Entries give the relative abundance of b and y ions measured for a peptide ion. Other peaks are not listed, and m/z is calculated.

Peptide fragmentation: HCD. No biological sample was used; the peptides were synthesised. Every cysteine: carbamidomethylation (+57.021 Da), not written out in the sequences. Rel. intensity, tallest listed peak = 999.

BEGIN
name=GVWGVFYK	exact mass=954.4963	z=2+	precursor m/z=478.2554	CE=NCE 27
[147.113,80] <y1>, [157.097,370] <b2>, [310.176,180] <y2>
[343.176,110] <b3>, [400.211,340] <y6(2+)>, [457.245,220] <y3>
[556.313,100] <y4>, [613.334,669] <y5>, [799.414,999] <y6>
END

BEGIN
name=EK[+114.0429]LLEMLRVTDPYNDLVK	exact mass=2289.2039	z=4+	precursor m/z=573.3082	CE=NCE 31
[147.113,170] <y1>, [246.181,110] <y2>, [294.671,20] <y5(2+)>
[359.265,110] <y3>, [364.203,10] <b5(2+)>, [372.188,110] <b2>
[424.729,440] <y7(2+)>, [474.292,190] <y4>, [485.272,100] <b3>
[486.265,30] <b7(2+)>, [564.316,60] <b8(2+)>, [588.335,999] <y5>
[598.356,50] <b4>, [613.850,40] <b9(2+)>, [660.351,40] <y11(2+)>
[664.374,50] <b10(2+)>, [716.893,110] <y12(2+)>, [721.887,639] <b11(2+)>
[727.398,80] <b5>, [751.398,280] <y6>, [770.414,200] <b12(2+)>
[782.414,170] <y13(2+)>, [846.935,120] <y14(2+)>, [848.451,230] <y7>
[851.945,30] <b13(2+)>, [903.477,20] <y15(2+)>, [971.523,20] <b7>
END

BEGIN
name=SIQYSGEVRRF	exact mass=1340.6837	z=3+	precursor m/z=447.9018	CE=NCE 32
[166.086,150] <y1>, [201.123,80] <b2>, [289.182,70] <y4(2+)>
[322.187,30] <y2>, [329.182,10] <b3>, [382.214,40] <y6(2+)>
[425.730,180] <y7(2+)>, [507.262,390] <y8(2+)>, [571.291,999] <y9(2+)>
[627.833,30] <y10(2+)>, [850.453,20] <y7>
END

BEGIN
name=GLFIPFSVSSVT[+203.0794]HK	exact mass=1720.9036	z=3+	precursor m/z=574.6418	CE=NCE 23
[171.113,220] <b2>, [318.181,539] <b3>, [431.265,120] <b4>
[597.804,10] <y9(2+)>, [646.330,999] <y10(2+)>, [702.872,250] <y11(2+)>
[774.399,10] <y5>, [776.406,320] <y12(2+)>, [861.431,30] <y6>
[960.500,10] <y7>, [1047.532,30] <y8>, [1291.653,40] <y10>
END

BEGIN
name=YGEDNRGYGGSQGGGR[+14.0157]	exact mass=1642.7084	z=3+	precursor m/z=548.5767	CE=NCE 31
[189.135,20] <y1>, [221.092,100] <b2>, [244.632,10] <y5(2+)>
[303.178,40] <y3>, [350.135,20] <b3>, [360.199,230] <y4>
[488.258,70] <y5>, [533.263,10] <y11(2+)>, [575.290,40] <y6>
[590.284,240] <y12(2+)>, [632.311,40] <y7>, [647.798,240] <y13(2+)>
[689.333,90] <y8>, [712.319,330] <y14(2+)>, [735.306,10] <b6>
[740.830,999] <y15(2+)>, [792.327,30] <b7>, [909.417,20] <y10>
[955.390,30] <b8>, [1012.412,10] <b9>, [1069.433,20] <b10>
[1156.465,20] <b11>
END

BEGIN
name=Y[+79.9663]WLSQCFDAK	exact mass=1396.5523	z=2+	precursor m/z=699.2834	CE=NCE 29
[147.113,90] <y1>, [218.150,100] <y2>, [430.116,889] <b2>
[480.245,50] <y4>, [543.200,120] <b3>, [577.769,40] <y9(2+)>
[640.276,160] <y5>, [768.334,170] <y6>, [855.367,999] <y7>
[968.451,859] <y8>
END

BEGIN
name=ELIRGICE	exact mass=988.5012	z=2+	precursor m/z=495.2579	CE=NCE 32
[148.060,564] <y1>, [243.134,161] <b2>, [308.091,999] <y2>
[512.319,97] <b4>, [569.341,193] <b5>, [634.298,500] <y5>
[682.425,548] <b6>, [747.382,999] <y6>, [842.455,193] <b7>
[860.466,64] <y7>
END

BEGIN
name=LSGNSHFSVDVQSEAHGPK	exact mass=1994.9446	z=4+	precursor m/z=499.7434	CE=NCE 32
[147.113,60] <y1>, [201.123,240] <b2>, [244.166,70] <y2>
[255.145,20] <y5(2+)>, [258.145,20] <b3>, [301.187,250] <y3>
[319.666,10] <y6(2+)>, [363.182,120] <y7(2+)>, [427.212,70] <y8(2+)>
[438.246,160] <y4>, [459.220,90] <b5>, [476.746,90] <y9(2+)>
[509.283,230] <y5>, [513.251,10] <y14(3+)>, [522.741,110] <b10(2+)>
[534.259,50] <y10(2+)>, [542.262,20] <y15(3+)>, [580.276,20] <y16(3+)>
[583.794,20] <y11(2+)>, [596.279,20] <b6>, [599.283,90] <y17(3+)>
[617.287,20] <b18(3+)>, [627.310,40] <y12(2+)>, [628.294,280] <y18(3+)>
[638.326,250] <y6>, [700.844,30] <y13(2+)>, [725.358,999] <y7>
[769.373,60] <y14(2+)>, [812.889,20] <y15(2+)>, [853.416,280] <y8>
[869.911,10] <y16(2+)>, [952.485,40] <y9>, [1044.474,70] <b10>
[1067.512,40] <y10>
END

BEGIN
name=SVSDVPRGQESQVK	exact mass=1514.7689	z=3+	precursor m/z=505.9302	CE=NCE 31
[147.113,50] <y1>, [187.108,150] <b2>, [246.181,30] <y2>
[274.140,10] <b3>, [461.272,20] <y4>, [514.778,120] <y9(2+)>
[564.312,220] <y10(2+)>, [621.826,80] <y11(2+)>, [665.341,999] <y12(2+)>
[714.876,10] <y13(2+)>
END

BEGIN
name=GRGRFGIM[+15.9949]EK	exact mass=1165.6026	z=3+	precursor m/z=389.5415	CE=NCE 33
[147.113,520] <y1>, [214.130,267] <b2>, [276.155,98] <y2>
[287.664,56] <b5(2+)>, [316.175,366] <b6(2+)>, [372.717,999] <b7(2+)>
[423.191,70] <y3>, [446.235,267] <b8(2+)>, [477.247,84] <y8(2+)>
[510.756,113] <b9(2+)>, [536.275,42] <y4>, [593.296,70] <y5>
[631.342,56] <b6>, [744.426,84] <b7>
END

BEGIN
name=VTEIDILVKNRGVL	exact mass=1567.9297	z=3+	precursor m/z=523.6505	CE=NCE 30
[132.102,20] <y1>, [201.123,240] <b2>, [330.166,10] <b3>
[343.719,10] <y6(2+)>, [393.253,30] <y7(2+)>, [443.250,30] <b4>
[449.795,70] <y8(2+)>, [506.337,180] <y9(2+)>, [558.336,110] <y5>
[563.851,200] <y10(2+)>, [620.393,410] <y11(2+)>, [669.891,40] <b12(2+)>
[671.361,10] <b6>, [684.914,819] <y12(2+)>, [686.431,220] <y6>
[735.438,999] <y13(2+)>, [784.445,10] <b7>, [785.499,220] <y7>
[898.583,180] <y8>, [1011.667,40] <y9>, [1126.694,60] <y10>
[1239.778,20] <y11>
END

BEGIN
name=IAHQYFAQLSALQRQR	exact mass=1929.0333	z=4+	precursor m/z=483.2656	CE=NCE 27
[175.119,20] <y1>, [185.128,10] <b2>, [307.158,20] <b5(2+)>
[322.187,30] <b3>, [324.530,20] <y8(3+)>, [350.714,30] <y5(2+)>
[380.692,50] <b6(2+)>, [386.233,80] <y6(2+)>, [390.895,20] <y10(3+)>
[416.211,40] <b7(2+)>, [429.749,679] <y7(2+)>, [450.246,70] <b4>
[480.240,40] <b8(2+)>, [486.291,999] <y8(2+)>, [550.320,859] <y9(2+)>
[582.645,40] <y14(3+)>, [585.839,719] <y10(2+)>, [587.337,20] <y4>
[606.324,80] <y15(3+)>, [613.309,190] <b5>, [659.373,80] <y11(2+)>
[740.905,20] <y12(2+)>, [760.378,150] <b6>, [804.934,40] <y13(2+)>
[831.415,100] <b7>, [959.473,70] <b8>
END